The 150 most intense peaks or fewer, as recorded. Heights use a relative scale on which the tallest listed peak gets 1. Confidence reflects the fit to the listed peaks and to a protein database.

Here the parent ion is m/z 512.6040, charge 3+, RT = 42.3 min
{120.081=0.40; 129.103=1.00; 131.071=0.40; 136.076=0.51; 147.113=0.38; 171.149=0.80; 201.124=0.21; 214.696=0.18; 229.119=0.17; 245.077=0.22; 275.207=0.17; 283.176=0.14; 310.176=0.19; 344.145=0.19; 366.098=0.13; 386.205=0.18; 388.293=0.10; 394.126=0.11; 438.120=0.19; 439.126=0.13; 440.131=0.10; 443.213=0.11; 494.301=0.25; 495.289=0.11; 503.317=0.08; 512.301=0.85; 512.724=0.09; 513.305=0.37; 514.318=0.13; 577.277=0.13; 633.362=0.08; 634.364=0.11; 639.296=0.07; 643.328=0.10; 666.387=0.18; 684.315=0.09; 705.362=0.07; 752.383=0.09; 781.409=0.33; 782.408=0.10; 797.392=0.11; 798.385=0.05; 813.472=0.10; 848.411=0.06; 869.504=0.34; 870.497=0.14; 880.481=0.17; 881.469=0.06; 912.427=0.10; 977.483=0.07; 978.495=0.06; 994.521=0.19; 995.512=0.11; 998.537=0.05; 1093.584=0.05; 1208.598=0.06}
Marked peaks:
- 147.113: y1
- 275.207: y2
- 388.293: y3
- 503.317: y4
- 666.387: y5
- 781.409: y6
- 880.481: y7
- 994.521: y8
- 1093.584: y9
- 1208.598: y10
- 443.213: b4
- 129.103: y1-H2O
- 977.483: y8-NH3
- 310.176: b3-H2O
- 639.296: b6-NH3
- 171.149: a2
- 344.145: internal-VED
- 394.126: internal-DYD
- 136.076: imm(Y)
- 782.408: y6 13C
- 978.495: y8-NH3 13C
Interpretation: VVEDVNVDYDIKK (prob. 0.98)
Mods: none
Chemical formula: C68H110N16O24
Share of listed intensity explained: 45%
Cleavages seen: 10 of 12
From protein: SNF2 helicase, putative (PF3D7_0624600, C6KT82)
Position in protein: 2561-2573
Observed mass: 1534.790 Da
Order taken from the database: V1-E3

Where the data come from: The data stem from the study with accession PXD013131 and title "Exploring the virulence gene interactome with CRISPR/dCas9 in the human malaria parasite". Organism of origin: Plasmodium falciparum 3D7. Sample conditions: strain: 3D7. Proteolysis: trypsin. Data were collected with HCD fragmentation on Q Exactive HF-X.